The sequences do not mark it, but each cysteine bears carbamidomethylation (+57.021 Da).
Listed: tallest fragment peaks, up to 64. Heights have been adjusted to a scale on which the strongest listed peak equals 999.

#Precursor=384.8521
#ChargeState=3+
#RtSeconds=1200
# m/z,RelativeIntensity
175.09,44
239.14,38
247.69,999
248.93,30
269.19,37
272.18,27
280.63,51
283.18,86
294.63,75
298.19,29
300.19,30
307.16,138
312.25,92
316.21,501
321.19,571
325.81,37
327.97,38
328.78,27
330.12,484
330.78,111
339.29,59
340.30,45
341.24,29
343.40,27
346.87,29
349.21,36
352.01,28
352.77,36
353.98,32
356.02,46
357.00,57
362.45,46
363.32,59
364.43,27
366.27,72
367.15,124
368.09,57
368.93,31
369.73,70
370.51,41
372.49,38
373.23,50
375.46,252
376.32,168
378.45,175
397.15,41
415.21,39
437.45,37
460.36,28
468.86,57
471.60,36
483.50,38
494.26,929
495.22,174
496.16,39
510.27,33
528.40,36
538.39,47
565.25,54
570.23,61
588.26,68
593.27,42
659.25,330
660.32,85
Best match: SEHYAAPQLH
Estimated probability: 99%
Molecular formula: C51H73N15O16
Calculated monoisotopic mass: 1151.5360 Da
Error: -1.3 ppm
Share of listed intensity explained: 53%
Bonds covered: 4 of 9
Termini: one end was not made by the enzyme
Residues the ladder does not order: S1-A5, L9-H10
Ions assigned: y(4)^2 = 247.69, y(2) = 269.19, y(5)^2 = 283.18, b(6)-H2O^2 = 321.19, b(6)^2 = 330.12, y(3) = 397.15, y(4) = 494.26, y(4) isotope = 495.22, y(5) = 565.25, b(5) = 588.26, b(6) = 659.25, b(6) isotope = 660.32

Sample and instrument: Experimental condition: run type: standard; material: synthetic tryptic peptide pool. Mass spectrometer: Orbitrap Fusion ETD. Fragmentation method: CID. Low-resolution MS/MS; allow 0.5 m/z on fragment masses. Origin: chemical peptide synthesis.